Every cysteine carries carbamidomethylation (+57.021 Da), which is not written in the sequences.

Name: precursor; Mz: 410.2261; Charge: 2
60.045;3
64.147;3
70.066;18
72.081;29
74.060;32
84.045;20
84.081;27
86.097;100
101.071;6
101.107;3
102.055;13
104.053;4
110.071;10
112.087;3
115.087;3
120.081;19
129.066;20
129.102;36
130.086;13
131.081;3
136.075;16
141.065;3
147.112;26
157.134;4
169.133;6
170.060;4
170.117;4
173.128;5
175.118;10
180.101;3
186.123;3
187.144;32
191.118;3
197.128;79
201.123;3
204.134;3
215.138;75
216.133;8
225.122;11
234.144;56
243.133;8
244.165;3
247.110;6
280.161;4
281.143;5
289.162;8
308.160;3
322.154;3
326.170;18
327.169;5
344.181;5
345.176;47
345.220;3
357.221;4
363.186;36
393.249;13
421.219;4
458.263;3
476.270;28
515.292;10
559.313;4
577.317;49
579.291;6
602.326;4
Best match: EITLESK (prob. 99%)
PTMs: none
Error: -1.1 ppm
Matched intensity: 63%
Backbone bonds with an ion: 5 of 6
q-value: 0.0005
Protein: Ubiquitin-like-conjugating enzyme ATG3 (Atg3, Q9CPX6)
Residues: 125-131
Neutral mass: 818.438 Da
Explained peaks:
immonium S 60.045
immonium T 74.060
immonium E-H2O 84.045
immonium K-NH3 84.081
immonium L/I 86.097
immonium K 101.107
a1 102.055
y1-H2O 129.102
y1-NH3 130.086
y1 147.112
a2 215.138
y2-H2O 216.133
b2-H2O 225.122
y2 234.144
b2 243.133
y5++ 289.162
b3-H2O 326.170
b3 344.181
y3-H2O 345.176
y3 363.186
y4-H2O 458.263
y4 476.270
y5 577.317

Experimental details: Species sampled: Mus musculus. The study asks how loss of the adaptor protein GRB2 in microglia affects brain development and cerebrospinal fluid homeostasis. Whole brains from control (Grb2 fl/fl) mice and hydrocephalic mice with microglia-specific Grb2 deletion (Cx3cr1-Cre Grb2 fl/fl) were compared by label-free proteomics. Recorded for this sample: material: whole brain; genotype: wild type (Grb2 fl/fl control). Cleaved with trypsin. The instrument in this experiment was Q Exactive Plus; ions were fragmented by HCD.